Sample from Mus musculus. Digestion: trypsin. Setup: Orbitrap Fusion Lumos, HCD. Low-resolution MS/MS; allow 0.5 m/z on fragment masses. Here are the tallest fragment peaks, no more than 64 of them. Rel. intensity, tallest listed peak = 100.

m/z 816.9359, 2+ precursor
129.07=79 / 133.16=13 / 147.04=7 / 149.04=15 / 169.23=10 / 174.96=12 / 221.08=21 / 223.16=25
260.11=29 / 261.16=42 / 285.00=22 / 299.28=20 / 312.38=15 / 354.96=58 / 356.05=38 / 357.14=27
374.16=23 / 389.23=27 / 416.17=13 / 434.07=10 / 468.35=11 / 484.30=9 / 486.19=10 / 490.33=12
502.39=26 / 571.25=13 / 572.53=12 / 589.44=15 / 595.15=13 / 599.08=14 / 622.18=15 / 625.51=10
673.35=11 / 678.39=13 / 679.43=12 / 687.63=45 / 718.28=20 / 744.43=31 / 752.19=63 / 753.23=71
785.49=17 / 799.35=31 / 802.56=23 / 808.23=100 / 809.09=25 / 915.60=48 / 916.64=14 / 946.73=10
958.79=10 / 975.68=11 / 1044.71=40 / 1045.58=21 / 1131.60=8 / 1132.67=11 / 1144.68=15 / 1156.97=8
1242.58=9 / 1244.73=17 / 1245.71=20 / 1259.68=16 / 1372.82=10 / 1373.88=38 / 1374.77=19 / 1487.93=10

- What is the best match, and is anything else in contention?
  {"MKETVEGLQDKLNK": "highly likely"}

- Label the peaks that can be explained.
  129.07: y1-H2O
147.04: y1
260.11: b2
261.16: y2
374.16: y3
389.23: b3
484.30: y4-H2O
490.33: b4
502.39: y4
571.25: b5-H2O
572.53: y10++ or b5-NH3
589.44: b5
687.63: y12++
718.28: b6
808.23: p-H2O++
915.60: y8
916.64: y8 M+1
1044.71: y9
1045.58: y9 M+1
1131.60: b10
1242.58: b11-NH3
1244.73: y11
1259.68: b11
1372.82: b12
1373.88: y12
1374.77: y12 M+1

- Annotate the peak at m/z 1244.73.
  The signal at m/z 1244.73 is annotated y11: the last 11 residues (TVEGLQDKLNK), charge 1+.

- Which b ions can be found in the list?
  b2, b3, b4, b5, b6, b10, b11 and b12.